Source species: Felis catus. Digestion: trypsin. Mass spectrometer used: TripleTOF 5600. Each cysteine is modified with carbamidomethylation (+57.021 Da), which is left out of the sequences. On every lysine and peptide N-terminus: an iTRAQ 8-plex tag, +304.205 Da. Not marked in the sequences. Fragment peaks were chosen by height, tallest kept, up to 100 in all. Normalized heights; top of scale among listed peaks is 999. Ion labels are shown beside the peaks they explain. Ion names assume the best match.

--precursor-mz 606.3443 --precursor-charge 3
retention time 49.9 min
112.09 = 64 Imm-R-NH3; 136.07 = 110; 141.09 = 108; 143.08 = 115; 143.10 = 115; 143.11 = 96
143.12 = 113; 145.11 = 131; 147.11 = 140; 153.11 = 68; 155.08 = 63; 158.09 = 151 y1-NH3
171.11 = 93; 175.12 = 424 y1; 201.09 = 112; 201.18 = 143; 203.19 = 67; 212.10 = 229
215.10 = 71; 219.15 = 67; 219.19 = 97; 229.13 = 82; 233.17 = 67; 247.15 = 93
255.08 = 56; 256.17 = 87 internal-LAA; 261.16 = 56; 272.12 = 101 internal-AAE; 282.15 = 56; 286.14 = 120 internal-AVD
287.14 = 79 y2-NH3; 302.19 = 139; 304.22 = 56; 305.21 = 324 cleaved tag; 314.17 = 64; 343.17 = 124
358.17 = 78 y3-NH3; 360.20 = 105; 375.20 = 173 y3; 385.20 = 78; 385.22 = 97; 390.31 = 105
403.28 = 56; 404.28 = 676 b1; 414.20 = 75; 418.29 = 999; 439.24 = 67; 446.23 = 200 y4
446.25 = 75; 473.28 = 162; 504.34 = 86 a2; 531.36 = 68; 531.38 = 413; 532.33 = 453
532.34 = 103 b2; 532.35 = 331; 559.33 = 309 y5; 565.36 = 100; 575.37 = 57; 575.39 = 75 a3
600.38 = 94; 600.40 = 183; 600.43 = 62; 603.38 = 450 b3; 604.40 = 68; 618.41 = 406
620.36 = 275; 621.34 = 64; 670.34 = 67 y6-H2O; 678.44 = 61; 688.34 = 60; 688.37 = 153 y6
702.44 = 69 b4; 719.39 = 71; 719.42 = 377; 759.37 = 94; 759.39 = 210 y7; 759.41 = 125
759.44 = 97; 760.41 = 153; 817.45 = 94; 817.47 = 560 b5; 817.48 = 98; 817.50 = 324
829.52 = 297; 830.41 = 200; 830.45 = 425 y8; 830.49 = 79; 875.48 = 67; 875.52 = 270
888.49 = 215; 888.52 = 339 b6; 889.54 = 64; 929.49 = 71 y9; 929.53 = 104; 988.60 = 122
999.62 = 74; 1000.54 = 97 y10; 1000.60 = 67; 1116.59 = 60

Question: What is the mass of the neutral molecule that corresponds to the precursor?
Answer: That works out to 1816.011 Da: (m/z − 1.00728) × 3.

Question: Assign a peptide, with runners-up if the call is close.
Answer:
* VQAVDAVAAELAAER [99%]

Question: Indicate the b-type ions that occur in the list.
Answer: b1, b2, b3, b4, b5 and b6.

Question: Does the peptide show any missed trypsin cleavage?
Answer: Zero.

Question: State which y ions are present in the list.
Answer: y1, y3, y4, y5, y6, y7, y8, y9 and y10.